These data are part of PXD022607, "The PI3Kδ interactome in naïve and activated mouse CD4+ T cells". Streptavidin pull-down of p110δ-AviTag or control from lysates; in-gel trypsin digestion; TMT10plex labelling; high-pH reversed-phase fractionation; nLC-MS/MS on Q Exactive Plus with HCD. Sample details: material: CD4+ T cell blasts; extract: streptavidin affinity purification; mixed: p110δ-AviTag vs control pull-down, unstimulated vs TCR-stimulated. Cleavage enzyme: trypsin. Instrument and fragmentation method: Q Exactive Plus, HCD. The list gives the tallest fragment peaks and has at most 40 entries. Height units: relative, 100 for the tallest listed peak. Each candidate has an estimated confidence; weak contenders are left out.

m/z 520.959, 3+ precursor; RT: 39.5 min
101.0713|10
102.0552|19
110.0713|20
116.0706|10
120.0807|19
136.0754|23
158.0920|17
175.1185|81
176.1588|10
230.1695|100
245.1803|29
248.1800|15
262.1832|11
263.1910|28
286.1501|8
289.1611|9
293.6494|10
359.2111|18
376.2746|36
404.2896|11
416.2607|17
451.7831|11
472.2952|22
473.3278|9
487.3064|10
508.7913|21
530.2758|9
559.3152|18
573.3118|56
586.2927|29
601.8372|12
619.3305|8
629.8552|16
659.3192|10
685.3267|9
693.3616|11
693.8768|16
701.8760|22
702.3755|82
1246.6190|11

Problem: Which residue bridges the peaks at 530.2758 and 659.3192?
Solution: The match is glutamate (E): gap 129.0434, residue mass 129.0426.

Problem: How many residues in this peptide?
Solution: It has 9 residues.

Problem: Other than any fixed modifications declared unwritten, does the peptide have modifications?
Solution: Yes, it is modified: a TMT 6/10/11-plex tag on the N-terminus and a TMT 6/10/11-plex tag on K5.

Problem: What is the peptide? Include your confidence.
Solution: (tmt)-EGNEK(tmt)EIQR
ID confidence: high

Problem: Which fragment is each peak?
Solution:
tag ion 230.1695
y1 175.1185
b6^2 573.3118
b5^2 508.7913
immonium E 102.0552
b1 359.2111
y1-17 158.0920
y3 416.2607
b8^2 693.8768
b7^2 629.8552
y8^2 601.8372
y5^2 451.7831
immonium Q 101.0713
b4 659.3192
b3 530.2758
y2-17 286.1501

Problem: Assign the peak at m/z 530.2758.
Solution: The m/z 530.2758 peak is b3, meaning the first 3 residues (EGN), charge 1+.